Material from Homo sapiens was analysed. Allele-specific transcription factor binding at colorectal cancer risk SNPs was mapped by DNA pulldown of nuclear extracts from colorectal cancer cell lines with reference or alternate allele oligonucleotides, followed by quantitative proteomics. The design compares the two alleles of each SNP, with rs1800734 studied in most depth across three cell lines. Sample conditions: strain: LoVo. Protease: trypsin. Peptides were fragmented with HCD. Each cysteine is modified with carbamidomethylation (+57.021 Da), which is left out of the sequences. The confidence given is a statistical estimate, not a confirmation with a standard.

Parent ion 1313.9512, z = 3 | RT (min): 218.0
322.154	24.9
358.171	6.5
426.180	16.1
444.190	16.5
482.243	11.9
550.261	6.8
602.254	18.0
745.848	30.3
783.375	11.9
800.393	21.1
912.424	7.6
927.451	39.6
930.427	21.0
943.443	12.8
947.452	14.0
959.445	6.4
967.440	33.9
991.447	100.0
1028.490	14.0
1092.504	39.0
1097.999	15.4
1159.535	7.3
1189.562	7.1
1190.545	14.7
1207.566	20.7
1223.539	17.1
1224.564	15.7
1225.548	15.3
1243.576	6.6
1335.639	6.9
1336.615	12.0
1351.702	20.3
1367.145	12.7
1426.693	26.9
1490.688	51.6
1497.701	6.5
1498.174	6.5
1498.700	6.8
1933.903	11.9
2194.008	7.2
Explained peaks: 322.15 (y2) | 550.26 (y4) | 991.45 (y9) | 1092.50 (y10) | 1223.54 (y11) | 1336.62 (y12) | 1490.69 (y14) | 745.85 (y14^2+) | 967.44 (y19^2+) | 2194.01 (y21) | 1367.15 (y27^2+) | 358.17 (b3) | 947.45 (b9) | 1207.57 (b11) | 927.45 (y9-CH4SO) | 1028.49 (y10-CH4SO) | 1159.54 (y11-CH4SO) | 1426.69 (y14-CH4SO) | 602.25 (b6-NH3) | 930.43 (b9-NH3) | 1189.56 (b11-H2O) | 1190.55 (b11-NH3) | 444.19 (PGGMT internal)
Likeliest peptide: QTQFGGLNTPYPGGLNTPYPGGMTPGLMTPGTGELDM[+15.9949]R - very likely
Explained intensity: 73%; Bonds covered: 12 of 37; Source protein: Pre-mRNA-processing factor 6 (PRPF6, O94906); Taxon: Homo sapiens; Measured neutral mass: 3938.832 Da; Residues the ladder does not order: Q1-Q3, F4-T9, P10-Y11, P12-T17, P18-Y19, P20-T24, P25-G26, P30-E34, L35-D36, M37-R38